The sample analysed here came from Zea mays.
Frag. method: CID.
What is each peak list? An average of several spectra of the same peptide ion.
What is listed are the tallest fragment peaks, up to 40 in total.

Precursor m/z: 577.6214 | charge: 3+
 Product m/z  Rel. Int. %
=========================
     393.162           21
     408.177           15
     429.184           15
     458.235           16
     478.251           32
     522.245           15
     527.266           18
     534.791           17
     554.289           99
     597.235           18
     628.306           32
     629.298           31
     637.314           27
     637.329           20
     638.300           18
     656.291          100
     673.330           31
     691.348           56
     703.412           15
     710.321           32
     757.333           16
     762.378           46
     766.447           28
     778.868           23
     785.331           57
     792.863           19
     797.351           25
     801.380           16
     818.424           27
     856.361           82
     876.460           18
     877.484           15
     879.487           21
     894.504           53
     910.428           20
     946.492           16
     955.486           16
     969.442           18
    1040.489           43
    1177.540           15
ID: DRPSAEEALAHPYFK
Estimated probability: 0.99
Mods: none
Intensity explained: 60%
Bonds covered: 9 of 14
Fragment matches:
ion	m/z
y(4)	554.289
y(5)	691.348
y(6)	762.378
y(8)	946.492
y(11)^2+	638.300
b(5)	527.266
b(6)	656.291
b(7)	785.331
b(7)^2+	393.162
b(8)	856.361
b(9)	969.442
b(10)	1040.489
b(11)	1177.540
b(14)^2+	792.863
y(12)-17^2+	673.330
b(12)-17^2+	629.298
b(13)-18^2+	710.321
a(7)	757.333